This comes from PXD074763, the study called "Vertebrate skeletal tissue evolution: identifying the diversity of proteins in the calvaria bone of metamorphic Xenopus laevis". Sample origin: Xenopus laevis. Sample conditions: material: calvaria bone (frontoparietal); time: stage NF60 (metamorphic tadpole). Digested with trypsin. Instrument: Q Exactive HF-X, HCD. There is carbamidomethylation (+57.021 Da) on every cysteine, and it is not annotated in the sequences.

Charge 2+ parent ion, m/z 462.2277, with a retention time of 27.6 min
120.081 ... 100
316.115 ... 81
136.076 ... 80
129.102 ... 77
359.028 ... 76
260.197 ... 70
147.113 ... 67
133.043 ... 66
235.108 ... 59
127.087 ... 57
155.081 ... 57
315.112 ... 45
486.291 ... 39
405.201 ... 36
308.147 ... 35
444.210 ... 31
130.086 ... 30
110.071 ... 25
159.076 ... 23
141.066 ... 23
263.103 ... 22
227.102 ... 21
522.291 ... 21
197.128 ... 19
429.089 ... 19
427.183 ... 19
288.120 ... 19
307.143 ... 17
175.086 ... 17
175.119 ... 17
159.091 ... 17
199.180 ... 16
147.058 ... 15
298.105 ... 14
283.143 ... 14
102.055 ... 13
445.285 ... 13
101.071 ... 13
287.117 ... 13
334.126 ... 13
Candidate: DGTQFDIK (90%)
Molecular formula: C40H62N10O15; Calculated mass: 922.4396 Da; Mass error: +1.3 ppm; Order not shown by the fragments: D1-Q4, F5-D6
Fragment annotation: imm Q 101.07, imm F 120.08, y1-H2O 129.10, y1-NH3 130.09, y1 147.11, y2 260.20, y4 522.29